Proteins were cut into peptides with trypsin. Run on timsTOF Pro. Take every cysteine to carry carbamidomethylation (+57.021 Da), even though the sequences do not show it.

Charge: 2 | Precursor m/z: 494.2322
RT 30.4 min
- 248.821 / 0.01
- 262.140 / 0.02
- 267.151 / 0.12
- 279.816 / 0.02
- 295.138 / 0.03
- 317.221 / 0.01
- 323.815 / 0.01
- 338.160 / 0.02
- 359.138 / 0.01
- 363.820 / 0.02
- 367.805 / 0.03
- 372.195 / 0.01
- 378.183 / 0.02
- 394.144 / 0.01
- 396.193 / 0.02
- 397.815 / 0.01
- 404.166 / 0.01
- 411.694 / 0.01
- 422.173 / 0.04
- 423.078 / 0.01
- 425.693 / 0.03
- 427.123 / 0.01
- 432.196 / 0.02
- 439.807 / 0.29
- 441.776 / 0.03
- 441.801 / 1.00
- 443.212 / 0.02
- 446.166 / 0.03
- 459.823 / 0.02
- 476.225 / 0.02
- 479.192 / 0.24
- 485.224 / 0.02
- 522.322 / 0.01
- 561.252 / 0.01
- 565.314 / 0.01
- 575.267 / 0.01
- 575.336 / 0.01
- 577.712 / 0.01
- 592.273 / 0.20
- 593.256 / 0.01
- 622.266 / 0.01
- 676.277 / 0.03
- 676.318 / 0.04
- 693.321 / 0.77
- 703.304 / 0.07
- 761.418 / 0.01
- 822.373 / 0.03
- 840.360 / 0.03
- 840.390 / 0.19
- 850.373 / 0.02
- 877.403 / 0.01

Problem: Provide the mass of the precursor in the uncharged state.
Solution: 986.450 Da, where the mass equals 2 times (m/z − 1.00728).

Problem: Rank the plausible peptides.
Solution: FFTLGCDK
Reliability: very high, 99%

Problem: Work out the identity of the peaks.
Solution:
ion	m/z
y2	262.140
y3	422.173
y4	479.192
y5	592.273
y6	693.321
y7	840.390
b2	295.138
b3	396.193
y3-H2O	404.166
y6-H2O^2+	338.160
y7-H2O	822.373
y7-H2O^2+	411.694
b3-H2O	378.183
a2	267.151
parent-H2O^2+	485.224
internal LGCD	446.166